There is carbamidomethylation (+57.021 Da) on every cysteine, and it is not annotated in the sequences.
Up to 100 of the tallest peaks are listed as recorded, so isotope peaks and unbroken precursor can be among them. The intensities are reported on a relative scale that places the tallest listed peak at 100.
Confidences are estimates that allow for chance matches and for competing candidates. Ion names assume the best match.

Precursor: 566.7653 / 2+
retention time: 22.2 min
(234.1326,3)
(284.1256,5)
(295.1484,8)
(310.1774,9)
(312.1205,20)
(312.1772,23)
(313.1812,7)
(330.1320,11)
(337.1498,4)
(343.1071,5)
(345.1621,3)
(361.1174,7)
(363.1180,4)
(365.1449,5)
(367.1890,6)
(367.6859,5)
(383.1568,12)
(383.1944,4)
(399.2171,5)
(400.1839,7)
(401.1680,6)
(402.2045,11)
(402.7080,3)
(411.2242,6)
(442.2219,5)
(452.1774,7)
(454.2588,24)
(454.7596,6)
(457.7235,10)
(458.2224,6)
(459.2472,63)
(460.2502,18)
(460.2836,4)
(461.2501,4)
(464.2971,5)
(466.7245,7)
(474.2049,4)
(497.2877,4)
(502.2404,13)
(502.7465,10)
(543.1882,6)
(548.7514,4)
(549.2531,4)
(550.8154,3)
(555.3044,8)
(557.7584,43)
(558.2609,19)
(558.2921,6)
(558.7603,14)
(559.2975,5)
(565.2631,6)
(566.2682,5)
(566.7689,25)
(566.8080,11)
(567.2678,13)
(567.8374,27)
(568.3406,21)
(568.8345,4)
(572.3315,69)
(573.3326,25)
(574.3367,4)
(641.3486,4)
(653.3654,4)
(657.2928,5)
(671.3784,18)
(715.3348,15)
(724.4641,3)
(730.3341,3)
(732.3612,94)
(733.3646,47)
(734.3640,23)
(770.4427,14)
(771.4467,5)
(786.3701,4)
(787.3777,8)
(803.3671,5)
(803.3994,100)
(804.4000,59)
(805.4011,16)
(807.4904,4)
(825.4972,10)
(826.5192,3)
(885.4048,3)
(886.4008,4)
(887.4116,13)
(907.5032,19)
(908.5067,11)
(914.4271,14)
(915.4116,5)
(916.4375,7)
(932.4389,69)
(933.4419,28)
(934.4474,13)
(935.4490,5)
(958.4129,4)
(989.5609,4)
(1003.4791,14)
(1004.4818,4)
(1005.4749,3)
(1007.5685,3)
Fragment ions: 295.1484 y2-NH3 | 312.1205 b3-H2O | 312.1772 y2 | 313.1812 y2 isotope | 330.1320 b3 | 343.1071 int. EAC-H2O | 345.1621 int. ACL | 361.1174 int. EAC | 383.1568 b4-H2O | 401.1680 b4 | 402.2045 y6^2+ | 402.7080 y6^2+ isotope | 442.2219 y3-NH3 | 457.7235 y7-H2O^2+ | 458.2224 y7-H2O^2+ isotope | 459.2472 y3 | 460.2502 y3 isotope | 461.2501 y3 2nd isotope | 466.7245 y7^2+ | 474.2049 int. EACL | 502.2404 y8^2+ | 502.7465 y8^2+ isotope | 543.1882 b5-H2O | 555.3044 y4-NH3 | 557.7584 precursor-H2O^2+ | 558.2609 precursor-H2O^2+ isotope | 558.7603 precursor-H2O^2+ 2nd isotope | 566.7689 precursor^2+ | 567.2678 precursor^2+ isotope | 572.3315 y4 | 573.3326 y4 isotope | 574.3367 y4 2nd isotope | 715.3348 y5-NH3 | 732.3612 y5 | 733.3646 y5 isotope | 734.3640 y5 2nd isotope | 786.3701 y6-NH3 | 803.3994 y6 | 804.4000 y6 isotope | 805.4011 y6 2nd isotope | 914.4271 y7-H2O | 915.4116 y7-NH3 | 932.4389 y7 | 933.4419 y7 isotope | 934.4474 y7 2nd isotope | 935.4490 y7 3rd isotope | 958.4129 b8 | 1003.4791 y8 | 1004.4818 y8 isotope
ID: EAEACLFHR
Reliability: 99%
Modified residues: only the fixed ones
Calculated monoisotopic mass: 1131.5131 Da
Mass error: +2.6 ppm
Bond coverage: 8 of 8

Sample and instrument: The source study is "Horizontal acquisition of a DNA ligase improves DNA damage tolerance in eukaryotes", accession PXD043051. Origin (species): Adineta vaga. Sample details: material: whole animal soluble protein extract. Proteolysis was carried out with trypsin. These spectra were measured on timsTOF Pro.